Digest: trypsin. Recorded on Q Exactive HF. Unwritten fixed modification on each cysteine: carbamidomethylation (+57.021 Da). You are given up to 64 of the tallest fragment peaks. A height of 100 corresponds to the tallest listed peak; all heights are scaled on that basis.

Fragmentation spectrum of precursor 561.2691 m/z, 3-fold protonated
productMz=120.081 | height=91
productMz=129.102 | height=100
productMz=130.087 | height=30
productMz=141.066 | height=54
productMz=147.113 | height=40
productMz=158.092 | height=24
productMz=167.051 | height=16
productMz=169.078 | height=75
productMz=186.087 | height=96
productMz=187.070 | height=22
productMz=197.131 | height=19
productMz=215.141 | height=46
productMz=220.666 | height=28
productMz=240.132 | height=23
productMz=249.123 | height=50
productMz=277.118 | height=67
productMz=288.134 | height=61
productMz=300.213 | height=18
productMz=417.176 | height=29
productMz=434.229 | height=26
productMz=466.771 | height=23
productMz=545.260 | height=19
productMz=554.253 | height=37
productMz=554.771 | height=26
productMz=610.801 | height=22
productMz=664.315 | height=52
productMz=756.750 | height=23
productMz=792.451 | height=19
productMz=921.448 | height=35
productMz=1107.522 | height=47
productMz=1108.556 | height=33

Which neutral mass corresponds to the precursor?
1680.785 Da [(m/z − 1.00728) × 3].

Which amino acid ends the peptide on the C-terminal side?
K, lysine.

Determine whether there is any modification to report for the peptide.
No modification to report.

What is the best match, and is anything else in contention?
ANFEIGEEKTEASEK (99%)

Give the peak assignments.
120.081 F immonium | 129.102 y1-18 | 130.087 y1-17 | 147.113 y1 | 158.092 a2 | 186.087 b2 | 187.070 int. GE | 249.123 int. FE-28 | 277.118 int. FE | 434.229 y4 | 545.260 y5-18 | 554.253 y10(2+) | 610.801 y11(2+) | 664.315 y6 | 921.448 y8 | 1107.522 y10

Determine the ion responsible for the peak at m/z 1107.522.
The peak at m/z 1107.522 belongs to y10, i.e. the last 10 residues (GEEKTEASEK), charge 1+.